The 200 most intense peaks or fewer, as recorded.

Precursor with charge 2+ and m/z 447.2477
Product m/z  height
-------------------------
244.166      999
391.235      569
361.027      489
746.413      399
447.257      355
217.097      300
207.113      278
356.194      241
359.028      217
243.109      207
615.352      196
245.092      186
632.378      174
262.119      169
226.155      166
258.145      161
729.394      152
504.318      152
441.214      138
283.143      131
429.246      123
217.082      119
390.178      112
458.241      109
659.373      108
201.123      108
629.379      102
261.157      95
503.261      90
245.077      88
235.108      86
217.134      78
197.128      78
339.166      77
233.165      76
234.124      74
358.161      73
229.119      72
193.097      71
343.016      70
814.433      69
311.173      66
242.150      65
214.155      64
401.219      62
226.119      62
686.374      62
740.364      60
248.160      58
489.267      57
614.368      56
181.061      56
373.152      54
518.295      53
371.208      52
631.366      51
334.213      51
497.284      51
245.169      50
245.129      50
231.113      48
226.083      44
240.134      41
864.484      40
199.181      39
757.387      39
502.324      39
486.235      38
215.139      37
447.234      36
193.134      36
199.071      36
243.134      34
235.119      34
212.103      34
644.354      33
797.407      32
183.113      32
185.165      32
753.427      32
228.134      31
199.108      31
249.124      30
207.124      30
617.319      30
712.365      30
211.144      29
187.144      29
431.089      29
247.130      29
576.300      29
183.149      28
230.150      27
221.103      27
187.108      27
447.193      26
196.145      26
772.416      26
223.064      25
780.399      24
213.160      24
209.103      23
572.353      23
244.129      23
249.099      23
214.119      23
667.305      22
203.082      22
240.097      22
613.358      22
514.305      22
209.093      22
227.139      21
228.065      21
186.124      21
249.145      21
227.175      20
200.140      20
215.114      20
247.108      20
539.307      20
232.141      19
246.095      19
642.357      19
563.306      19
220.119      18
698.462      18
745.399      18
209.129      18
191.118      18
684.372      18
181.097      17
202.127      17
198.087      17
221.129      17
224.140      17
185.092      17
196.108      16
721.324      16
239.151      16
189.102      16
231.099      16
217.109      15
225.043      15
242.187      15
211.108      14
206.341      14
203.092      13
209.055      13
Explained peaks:
244.166 y2 +PK
391.235 y3 +F
504.318 y4 +I
632.378 y5 +Q
746.413 y6 +N
262.119 b2 +FN
390.178 b3 +Q
503.261 b4 +I
226.155 y2-H2O
227.139 y2-NH3
615.352 y5-NH3
245.092 b2-NH3
373.152 b3-NH3
486.235 b4-NH3
234.124 a2
356.194 int NQI
246.095 b2-NH3 iso1
Sequence: FNQIFPK 99%
Molecular formula: C44H64N10O10
Monoisotopic mass: 892.4807 Da
Mass error: +0.2 ppm
Bonds covered: 5 of 6
From protein: Cell division control protein 1 (CDC1, P40986)
Location: 164-170
Taxon: Saccharomyces cerevisiae

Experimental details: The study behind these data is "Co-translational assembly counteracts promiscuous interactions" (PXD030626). Species: Saccharomyces cerevisiae. Protein cleavage by trypsin. Source instrument: Orbitrap Fusion Lumos. Charge deconvolution was applied to those fragments whose charge was readable.